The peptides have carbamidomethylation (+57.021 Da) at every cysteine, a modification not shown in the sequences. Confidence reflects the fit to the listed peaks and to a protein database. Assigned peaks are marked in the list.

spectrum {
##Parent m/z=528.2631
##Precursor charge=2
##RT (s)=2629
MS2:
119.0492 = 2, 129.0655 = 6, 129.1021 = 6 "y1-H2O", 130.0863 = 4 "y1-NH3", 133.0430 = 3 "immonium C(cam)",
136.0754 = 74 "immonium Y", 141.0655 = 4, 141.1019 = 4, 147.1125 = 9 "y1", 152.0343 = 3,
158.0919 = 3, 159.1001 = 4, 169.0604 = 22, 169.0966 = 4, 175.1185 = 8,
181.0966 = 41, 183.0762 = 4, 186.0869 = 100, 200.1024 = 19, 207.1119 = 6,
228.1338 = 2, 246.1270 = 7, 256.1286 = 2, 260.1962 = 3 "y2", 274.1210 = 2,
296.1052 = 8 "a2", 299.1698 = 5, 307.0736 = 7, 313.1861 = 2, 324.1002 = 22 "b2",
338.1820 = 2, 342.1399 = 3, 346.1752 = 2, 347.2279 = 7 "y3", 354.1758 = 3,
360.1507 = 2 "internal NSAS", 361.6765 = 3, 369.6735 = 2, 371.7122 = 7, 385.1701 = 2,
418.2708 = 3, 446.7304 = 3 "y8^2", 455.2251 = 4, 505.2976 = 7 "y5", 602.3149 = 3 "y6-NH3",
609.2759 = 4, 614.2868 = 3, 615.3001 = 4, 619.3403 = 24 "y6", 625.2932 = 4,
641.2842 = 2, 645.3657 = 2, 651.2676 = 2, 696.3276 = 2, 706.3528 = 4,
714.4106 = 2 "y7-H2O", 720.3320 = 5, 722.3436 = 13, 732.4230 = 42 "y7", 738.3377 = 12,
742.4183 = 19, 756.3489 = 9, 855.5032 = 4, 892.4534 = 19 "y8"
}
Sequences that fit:
  YCINSASIK - 99%
Elemental formula: C45H74N12O15S
Precursor error: -0.1 ppm
Cleavages seen: 7 of 8
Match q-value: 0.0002
Residues the ladder does not order: S5-A6

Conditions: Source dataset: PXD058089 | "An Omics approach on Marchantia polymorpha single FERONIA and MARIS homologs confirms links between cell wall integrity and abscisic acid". The analysed material came from Marchantia polymorpha. Recorded for this sample: run type: fraction series; material: thallus with rhizoids; pooled conditions: Tak-1, Tak-2, Mpfer-1, Mpmri-1; extract: strong cation exchange fractionation; fraction: SCX fraction 6. Cleaved with trypsin. MS instrument: Q Exactive Plus | fragmentation: HCD.